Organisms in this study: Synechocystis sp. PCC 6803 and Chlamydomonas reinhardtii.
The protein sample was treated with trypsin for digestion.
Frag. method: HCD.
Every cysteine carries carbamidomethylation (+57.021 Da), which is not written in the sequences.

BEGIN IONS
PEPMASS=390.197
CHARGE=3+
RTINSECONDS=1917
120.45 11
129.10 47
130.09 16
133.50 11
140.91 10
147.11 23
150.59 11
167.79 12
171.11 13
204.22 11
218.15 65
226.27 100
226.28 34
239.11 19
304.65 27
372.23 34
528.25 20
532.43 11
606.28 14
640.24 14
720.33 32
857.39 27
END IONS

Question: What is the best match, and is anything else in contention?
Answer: LPTHNWSDAK, probability 0.99

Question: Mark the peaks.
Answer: y2 = 218.15; y1-18 = 129.10; y6 = 720.33; y7 = 857.39; y1 = 147.11; y9^2 = 528.25; y1-17 = 130.09; y5 = 606.28